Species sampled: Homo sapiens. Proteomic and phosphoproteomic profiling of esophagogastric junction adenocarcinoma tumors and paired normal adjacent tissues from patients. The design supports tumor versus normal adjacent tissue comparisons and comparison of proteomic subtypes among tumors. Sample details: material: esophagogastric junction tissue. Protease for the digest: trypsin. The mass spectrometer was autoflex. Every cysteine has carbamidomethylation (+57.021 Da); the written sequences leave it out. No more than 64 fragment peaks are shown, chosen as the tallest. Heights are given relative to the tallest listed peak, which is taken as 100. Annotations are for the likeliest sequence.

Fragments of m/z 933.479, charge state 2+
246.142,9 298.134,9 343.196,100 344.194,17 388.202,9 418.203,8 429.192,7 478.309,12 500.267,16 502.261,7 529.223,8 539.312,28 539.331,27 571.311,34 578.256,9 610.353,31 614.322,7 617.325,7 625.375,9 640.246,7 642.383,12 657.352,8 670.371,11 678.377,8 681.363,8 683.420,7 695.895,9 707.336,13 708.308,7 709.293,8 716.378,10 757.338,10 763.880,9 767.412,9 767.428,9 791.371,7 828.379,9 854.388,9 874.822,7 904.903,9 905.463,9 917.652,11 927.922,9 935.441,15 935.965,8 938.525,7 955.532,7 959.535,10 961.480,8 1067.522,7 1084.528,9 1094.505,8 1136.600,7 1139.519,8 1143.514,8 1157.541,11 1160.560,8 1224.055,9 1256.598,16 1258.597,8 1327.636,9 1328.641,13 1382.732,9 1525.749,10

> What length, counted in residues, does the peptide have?
Residues: 18.

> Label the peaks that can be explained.
246.142 [y2], 298.134 [b3-H2O], 343.196 [y3], 500.267 [b5], 539.312 [y5], 571.311 [b6], 610.353 [y6], 642.383 [a7], 670.371 [b7], 1067.522 [y10], 1139.519 [b11-H2O], 1157.541 [b11], 1256.598 [b12], 1327.636 [b13], 1328.641 [b13 iso1]

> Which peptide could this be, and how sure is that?
LSDALAVEDDQVAPVPLN
How sure: 0.99

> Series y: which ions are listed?
y2, y3, y5, y6 and y10.

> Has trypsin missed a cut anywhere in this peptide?
Zero missed sites.